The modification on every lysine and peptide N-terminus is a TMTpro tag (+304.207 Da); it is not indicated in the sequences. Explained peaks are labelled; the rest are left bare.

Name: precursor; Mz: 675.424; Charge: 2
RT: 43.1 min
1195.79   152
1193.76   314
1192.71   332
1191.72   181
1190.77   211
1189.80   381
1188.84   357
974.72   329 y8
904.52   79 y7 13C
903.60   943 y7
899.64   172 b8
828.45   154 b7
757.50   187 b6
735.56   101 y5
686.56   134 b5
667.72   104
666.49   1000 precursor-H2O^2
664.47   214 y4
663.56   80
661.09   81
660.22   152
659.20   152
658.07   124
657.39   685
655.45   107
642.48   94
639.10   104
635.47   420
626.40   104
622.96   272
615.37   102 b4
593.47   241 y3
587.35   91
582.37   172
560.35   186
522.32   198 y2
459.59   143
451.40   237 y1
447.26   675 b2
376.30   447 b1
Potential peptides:
- AAPAAAAAK [confident]
PTMs: only the fixed ones
Cleavages seen: 7 of 8
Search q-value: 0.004
From protein: Large ribosomal subunit protein eL22 (RpL22, P50887)
Protein positions: 24-32
Taxon: Drosophila melanogaster
Order not fixed by the main ion series: P3-A4

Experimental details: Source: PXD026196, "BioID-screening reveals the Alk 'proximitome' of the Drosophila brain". Taxonomy: Drosophila melanogaster. Sample details: material: larval brain; extract: streptavidin pull-down of biotinylated proteins. Digested with trypsin. The spectra come from Orbitrap Fusion Lumos, and fragmentation was by CID. Fragment masses are of low resolution, good to about 0.5 m/z.